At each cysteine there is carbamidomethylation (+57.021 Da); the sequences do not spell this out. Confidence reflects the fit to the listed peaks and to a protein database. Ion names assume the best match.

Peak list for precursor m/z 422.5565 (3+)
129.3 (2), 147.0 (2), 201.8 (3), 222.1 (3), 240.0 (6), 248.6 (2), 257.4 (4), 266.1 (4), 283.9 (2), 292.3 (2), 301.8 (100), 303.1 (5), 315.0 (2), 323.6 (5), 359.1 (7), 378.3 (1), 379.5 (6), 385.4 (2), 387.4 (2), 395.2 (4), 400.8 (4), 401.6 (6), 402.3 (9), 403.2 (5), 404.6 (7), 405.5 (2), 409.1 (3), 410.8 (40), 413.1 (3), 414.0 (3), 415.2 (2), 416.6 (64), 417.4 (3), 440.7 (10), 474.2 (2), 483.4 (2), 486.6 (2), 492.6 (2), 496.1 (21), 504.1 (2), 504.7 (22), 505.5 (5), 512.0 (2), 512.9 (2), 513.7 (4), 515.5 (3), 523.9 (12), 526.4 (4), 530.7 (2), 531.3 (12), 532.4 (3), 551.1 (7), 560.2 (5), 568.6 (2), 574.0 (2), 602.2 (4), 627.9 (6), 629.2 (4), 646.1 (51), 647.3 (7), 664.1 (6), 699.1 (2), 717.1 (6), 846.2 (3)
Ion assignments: 147.0: y1 +K | 303.1: y2 +R | 402.3: y3 +V | 531.3: y4 +E | 602.2: y5 +A | 301.8: y5^2+ | 440.7: y7^2+ +YD | 504.7: y8^2+ +Q | 496.1: y8-H2O^2+ or y8-NH3^2+ | 416.6: precursor-H2O^3+ | 532.4: y4 isotope
Proposed sequence: EKQYDAEVRK - near certain, 99%
Elemental formula: C54H88N16O19
Calculated monoisotopic mass: 1264.6412 Da
Mass error: +5.1 ppm
Bond coverage: 7 of 9
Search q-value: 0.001
Protein: Flotillin (C8U37_10422, A0A2T5INH4)
Protein positions: 314-323
Order not shown by the fragments: E1-K2, Y4-D5

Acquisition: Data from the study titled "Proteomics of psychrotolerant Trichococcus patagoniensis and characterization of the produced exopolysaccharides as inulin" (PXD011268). Sample organism: Trichococcus patagoniensis. Experimental condition: strain: DSM 18806T; material: cells; treatment: growth at 0 °C; extract: French press lysate, in-gel tryptic digest; fraction: gel slice b. Digestion of the proteins employed trypsin. Fragmentation was carried out by CID, with LTQ Orbitrap as the instrument. Fragments were measured at unit resolution, so match them within 0.5 m/z.